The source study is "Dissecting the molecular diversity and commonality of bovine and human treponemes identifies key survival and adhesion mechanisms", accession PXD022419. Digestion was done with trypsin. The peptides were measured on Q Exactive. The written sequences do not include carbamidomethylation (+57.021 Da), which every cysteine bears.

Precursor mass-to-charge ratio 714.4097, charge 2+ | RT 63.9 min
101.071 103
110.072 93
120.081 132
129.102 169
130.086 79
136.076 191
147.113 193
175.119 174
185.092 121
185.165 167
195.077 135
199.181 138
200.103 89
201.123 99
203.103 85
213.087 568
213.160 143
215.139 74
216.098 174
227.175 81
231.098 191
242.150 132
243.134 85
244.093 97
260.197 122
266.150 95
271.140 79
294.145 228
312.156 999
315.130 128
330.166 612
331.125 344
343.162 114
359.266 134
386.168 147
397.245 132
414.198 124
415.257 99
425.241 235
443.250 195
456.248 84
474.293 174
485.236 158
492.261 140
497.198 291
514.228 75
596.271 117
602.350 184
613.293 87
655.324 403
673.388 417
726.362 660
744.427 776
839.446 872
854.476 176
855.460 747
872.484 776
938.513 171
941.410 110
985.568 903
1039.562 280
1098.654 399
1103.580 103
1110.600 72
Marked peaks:
m/z 147.113: y1
m/z 260.197: y2
m/z 359.266: y3
m/z 474.293: y4
m/z 602.350: y5
m/z 673.388: y6
m/z 744.427: y7
m/z 872.484: y8
m/z 985.568: y9
m/z 1098.654: y10
m/z 231.098: b2
m/z 330.166: b3
m/z 443.250: b4
m/z 129.102: y1-H2O
m/z 130.086: y1-NH3
m/z 854.476: y8-H2O
m/z 855.460: y8-NH3
m/z 213.087: b2-H2O
m/z 312.156: b3-H2O
m/z 425.241: b4-H2O
m/z 203.103: a2
m/z 415.257: a4
m/z 185.165: int VL-CO
m/z 199.181: int LI-CO
m/z 200.103: int QA
m/z 201.123: int TV
m/z 213.160: int VL
m/z 216.098: int QD-CO
m/z 227.175: int LI
m/z 242.150: int IQ
m/z 244.093: int QD
m/z 271.140: int QAA
m/z 315.130: int AQD
m/z 343.162: int QDV
m/z 386.168: int AAQD
m/z 414.198: int AQDV
m/z 456.248: int QDVL
m/z 101.071: Q immonium
Possible identities:
- ETVLIQAAQDVLK 99%
PTMs: none
Calculated mass: 1426.8031 Da
Mass error: +1.2 ppm
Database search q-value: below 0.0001
Residues whose order the peaks leave open: E1-T2